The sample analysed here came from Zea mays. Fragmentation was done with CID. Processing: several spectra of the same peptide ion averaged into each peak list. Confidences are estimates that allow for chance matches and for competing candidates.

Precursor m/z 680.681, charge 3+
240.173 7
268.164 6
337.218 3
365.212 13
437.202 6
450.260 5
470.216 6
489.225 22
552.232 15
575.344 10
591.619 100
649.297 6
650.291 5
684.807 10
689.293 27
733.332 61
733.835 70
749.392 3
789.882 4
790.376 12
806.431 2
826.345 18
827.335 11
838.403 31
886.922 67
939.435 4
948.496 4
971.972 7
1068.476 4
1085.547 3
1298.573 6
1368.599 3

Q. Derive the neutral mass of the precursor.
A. M = (m/z − 1.00728) × 3 = 2039.021 Da.

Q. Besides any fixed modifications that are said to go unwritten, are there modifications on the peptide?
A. Negative.

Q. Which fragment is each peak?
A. 437.202 -> y3 | 552.232 -> y4 | 689.293 -> y5 | 826.345 -> y6 | 939.435 -> y7 | 470.216 -> y7 2+ | 1068.476 -> y8 | 649.297 -> y11 2+ | 1368.599 -> y12 | 684.807 -> y12 2+ | 733.332 -> y13 2+ | 789.882 -> y14 2+ | 838.403 -> y15 2+ | 886.922 -> y16 2+ | 591.619 -> y16 3+ | 971.972 -> y18 2+ | 268.164 -> b3 | 365.212 -> b4 | 575.344 -> b6 | 240.173 -> a3 | 337.218 -> a4 | 450.260 -> PLPAA internal | 733.835 -> y13 2+ 13C | 827.335 -> y6 13C

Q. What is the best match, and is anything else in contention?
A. PGLPPLPAAASELHHDFDR
Conf.: almost certain